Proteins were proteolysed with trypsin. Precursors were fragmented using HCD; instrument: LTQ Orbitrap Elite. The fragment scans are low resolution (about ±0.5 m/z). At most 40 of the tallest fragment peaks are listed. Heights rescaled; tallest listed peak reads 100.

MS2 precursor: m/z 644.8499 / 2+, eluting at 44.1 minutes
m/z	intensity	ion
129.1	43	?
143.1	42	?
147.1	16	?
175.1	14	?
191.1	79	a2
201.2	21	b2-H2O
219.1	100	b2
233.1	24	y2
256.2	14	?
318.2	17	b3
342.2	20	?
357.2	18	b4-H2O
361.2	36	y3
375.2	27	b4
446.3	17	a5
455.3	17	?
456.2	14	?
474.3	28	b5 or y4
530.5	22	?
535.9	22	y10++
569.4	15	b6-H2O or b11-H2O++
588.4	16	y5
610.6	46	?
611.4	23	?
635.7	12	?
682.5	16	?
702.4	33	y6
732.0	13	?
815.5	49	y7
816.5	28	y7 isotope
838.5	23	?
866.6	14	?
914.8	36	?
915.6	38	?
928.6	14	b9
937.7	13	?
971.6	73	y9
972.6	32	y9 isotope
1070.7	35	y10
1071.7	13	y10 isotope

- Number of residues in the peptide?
  12 amino acid residues.

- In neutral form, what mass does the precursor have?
  The expression (m/z − 1.00728) × 2 evaluates to 1287.685 Da.

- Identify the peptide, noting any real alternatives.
  SMVGVLNNLKVD [99%]

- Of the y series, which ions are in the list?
  y2, y3, y5, y6, y7, y9 and y10.

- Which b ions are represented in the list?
  b2, b3, b4 and b9.

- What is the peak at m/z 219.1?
  The peak at m/z 219.1 is the ion b2, which here means the first 2 residues (SM), charge 1+.